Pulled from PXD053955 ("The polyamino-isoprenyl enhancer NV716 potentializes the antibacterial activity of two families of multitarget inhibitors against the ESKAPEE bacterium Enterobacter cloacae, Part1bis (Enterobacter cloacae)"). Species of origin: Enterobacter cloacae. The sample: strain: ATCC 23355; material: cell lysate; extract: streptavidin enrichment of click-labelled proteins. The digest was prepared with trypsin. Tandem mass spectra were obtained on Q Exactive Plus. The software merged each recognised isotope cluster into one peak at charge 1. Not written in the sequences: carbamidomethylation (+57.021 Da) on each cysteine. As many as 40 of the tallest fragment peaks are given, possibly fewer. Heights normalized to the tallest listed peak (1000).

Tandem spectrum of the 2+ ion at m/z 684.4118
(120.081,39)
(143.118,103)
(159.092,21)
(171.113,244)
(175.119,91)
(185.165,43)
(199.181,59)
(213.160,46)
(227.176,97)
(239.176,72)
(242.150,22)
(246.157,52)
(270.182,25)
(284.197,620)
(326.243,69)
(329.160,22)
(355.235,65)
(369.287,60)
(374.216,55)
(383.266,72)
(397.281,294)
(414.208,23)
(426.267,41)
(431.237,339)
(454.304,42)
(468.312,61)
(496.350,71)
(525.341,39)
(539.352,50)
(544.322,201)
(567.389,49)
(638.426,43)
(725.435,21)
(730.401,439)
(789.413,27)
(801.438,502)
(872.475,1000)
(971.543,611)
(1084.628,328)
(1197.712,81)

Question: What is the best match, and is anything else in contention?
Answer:
1) AVILVAAWLGQAR, 0.99

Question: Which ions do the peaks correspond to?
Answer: 143.118 is a2, 159.092 is W immonium, 171.113 is b2, 175.119 is y1, 185.165 is internal VI-CO, 199.181 is internal IL-CO, 213.160 is internal VI, 227.176 is internal IL, 242.150 is internal VAA, 246.157 is y2, 284.197 is b3, 326.243 is internal VIL, 329.160 is internal AAW, 355.235 is internal LVAA, 369.287 is a4, 374.216 is y3, 397.281 is b4, 414.208 is y4-NH3, 431.237 is y4, 496.350 is b5, 544.322 is y5, 567.389 is b6, 638.426 is b7, 730.401 is y6, 801.438 is y7, 872.475 is y8, 971.543 is y9, 1084.628 is y10, 1197.712 is y11

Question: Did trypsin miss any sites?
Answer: Missed cleavages: none.

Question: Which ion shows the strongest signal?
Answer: At m/z 872.475 the ion is y8, which denotes the last 8 residues (AAWLGQAR), charge 1+.